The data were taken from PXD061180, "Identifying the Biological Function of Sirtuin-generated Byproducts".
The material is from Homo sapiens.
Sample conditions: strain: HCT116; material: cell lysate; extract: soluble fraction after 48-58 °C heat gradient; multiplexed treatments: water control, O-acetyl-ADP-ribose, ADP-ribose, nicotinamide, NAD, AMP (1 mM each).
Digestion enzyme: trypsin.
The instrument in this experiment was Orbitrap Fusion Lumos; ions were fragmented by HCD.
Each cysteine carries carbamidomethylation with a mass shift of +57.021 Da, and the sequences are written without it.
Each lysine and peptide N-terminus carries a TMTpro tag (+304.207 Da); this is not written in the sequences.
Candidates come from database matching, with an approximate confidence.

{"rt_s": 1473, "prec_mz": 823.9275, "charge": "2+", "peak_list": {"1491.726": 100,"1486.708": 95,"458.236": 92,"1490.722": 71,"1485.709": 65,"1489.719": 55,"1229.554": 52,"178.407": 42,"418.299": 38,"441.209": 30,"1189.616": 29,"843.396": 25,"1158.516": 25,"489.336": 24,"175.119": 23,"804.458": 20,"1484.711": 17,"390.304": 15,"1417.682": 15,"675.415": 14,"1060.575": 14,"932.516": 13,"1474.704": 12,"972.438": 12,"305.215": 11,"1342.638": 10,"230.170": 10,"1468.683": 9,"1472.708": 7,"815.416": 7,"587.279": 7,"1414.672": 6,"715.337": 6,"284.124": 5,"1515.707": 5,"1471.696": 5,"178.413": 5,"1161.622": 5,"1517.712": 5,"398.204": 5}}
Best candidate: LAWEQQEPGER
Confidence in the match: near certain, 99%
Formula: C66[13C]7H112N18[15N]2O23 | Theoretical neutral mass: 1645.8385 Da | Explained intensity: 46% | Source protein: Ribosome biogenesis protein BOP1 (BOP1, Q14137) | Taxon: Homo sapiens | Precursor neutral mass: 1645.840 Da | Residues whose order the peaks leave open: P8-E10
Peak annotations: {"458.24": "y4", "1229.55": "y10", "418.30": "b1", "441.21": "y4-NH3", "1189.62": "b7", "843.40": "y7", "1158.52": "y9", "489.34": "b2", "175.12": "y1", "804.46": "b4", "390.30": "a1", "675.42": "b3", "1060.58": "b6", "932.52": "b5", "972.44": "y8", "305.22": "tag ion", "815.42": "precursor-NH3++", "587.28": "y5", "715.34": "y6", "284.12": "internal EPG", "1161.62": "a7"}